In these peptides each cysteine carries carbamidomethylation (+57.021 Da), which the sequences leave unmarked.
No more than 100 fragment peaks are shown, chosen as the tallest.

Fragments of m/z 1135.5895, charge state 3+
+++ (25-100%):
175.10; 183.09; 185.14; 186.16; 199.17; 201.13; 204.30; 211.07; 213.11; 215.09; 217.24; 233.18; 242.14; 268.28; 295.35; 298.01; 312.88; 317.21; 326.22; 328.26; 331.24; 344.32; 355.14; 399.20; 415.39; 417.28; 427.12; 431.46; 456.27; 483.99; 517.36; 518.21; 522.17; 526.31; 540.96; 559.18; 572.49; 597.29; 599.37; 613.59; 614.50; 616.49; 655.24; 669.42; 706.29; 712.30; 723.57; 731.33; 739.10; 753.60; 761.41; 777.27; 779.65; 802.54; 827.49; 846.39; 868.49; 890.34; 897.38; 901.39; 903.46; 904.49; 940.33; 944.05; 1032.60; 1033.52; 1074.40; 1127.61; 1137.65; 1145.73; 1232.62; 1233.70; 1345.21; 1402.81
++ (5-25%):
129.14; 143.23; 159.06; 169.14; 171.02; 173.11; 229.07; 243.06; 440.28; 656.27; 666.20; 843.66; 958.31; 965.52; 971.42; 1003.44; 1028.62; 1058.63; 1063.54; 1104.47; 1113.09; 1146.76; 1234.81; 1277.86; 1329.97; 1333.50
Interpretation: AMLQDM(ox)AILTGGQVISEEVGLSLETADVSLLGK
Estimated confidence: 0.95
Could also be: AM(ox)LQDMAILTGGQVISEEVGLSLETADVSLLGK (0.05)
Modified residues: oxidation on M6
Molecular formula: C146H250N36O52S2
Theoretical neutral mass: 3403.7466 Da
Error: +0.0 ppm
Explained intensity: 35%
Protein match: Chaperonin GroEL 2 (groEL2, A0QQU5)
Species: Mycolicibacterium smegmatis
Order taken from the database: A1-D5, G11-V19, G20-L21, S29-L30, G32-K33
Ions assigned, assuming the first: 129.14 y1-H2O | 175.10 a2 | 186.16 y2-H2O | 204.30 y2 | 317.21 y3 | 517.36 y5 | 518.21 y5 iso1 | 559.18 b5 | 599.37 y6-NH3 | 616.49 y6 | 706.29 b6 | 731.33 y7 | 777.27 b7 | 802.54 y8 | 890.34 b8 | 903.46 y9 | 904.49 y9 iso1 | 1003.44 b9 | 1032.60 y10 | 1033.52 y10 iso1 | 1104.47 b10 | 1127.61 y11-H2O | 1145.73 y11 | 1146.76 y11 iso1 | 1232.62 y12 | 1233.70 y12 iso1 | 1402.81 y14

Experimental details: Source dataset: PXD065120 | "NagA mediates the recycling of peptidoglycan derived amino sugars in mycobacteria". The sample was sourced from Mycolicibacterium smegmatis. Experimental condition: material: whole cells; medium: Middlebrook 7H9; time: mid-exponential phase (OD600 0.8); genotype: wild type. enzyme=trypsin. For these measurements the instrument was Orbitrap Fusion. Expect fragment mass errors of up to 0.5 m/z.